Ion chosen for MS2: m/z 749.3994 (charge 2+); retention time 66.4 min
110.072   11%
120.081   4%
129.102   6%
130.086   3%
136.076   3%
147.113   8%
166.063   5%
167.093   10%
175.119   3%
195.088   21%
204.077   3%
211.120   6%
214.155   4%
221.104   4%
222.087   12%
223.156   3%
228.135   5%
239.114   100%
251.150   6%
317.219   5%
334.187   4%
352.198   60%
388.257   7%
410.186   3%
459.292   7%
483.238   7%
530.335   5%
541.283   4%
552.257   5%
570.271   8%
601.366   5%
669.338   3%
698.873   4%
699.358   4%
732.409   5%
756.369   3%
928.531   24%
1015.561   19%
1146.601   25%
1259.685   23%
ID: THLMSPVMAAAAGIK
Est. probability: 99%
Modifications: none
Elemental formula: C65H112N18O18S2
Intensity explained: 82%
Cleavages seen: 12 of 14
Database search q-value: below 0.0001
Measured neutral mass: 1496.784 Da
Annotated peaks:
147.113,y1
317.219,y3
388.257,y4
459.292,y5
530.335,y6
601.366,y7
732.409,y8
928.531,y10
1015.561,y11
1146.601,y12
1259.685,y13
698.873,y14^2
239.114,b2
352.198,b3
483.238,b4
570.271,b5
129.102,y1-H2O
130.086,y1-NH3
221.104,b2-H2O
334.187,b3-H2O
552.257,b5-H2O
211.120,a2
223.156,internal HL-CO
251.150,internal HL
541.283,internal PVMAAA
110.072,H immonium

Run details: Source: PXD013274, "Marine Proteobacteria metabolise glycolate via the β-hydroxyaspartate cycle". Sample: Paracoccus denitrificans PD1222. Experimental condition: strain: PD1222; material: cells; time: mid-exponential phase; extract: SDS lysate, tryptic peptides (SP3). Protease for the digest: trypsin. Acquired on Q Exactive.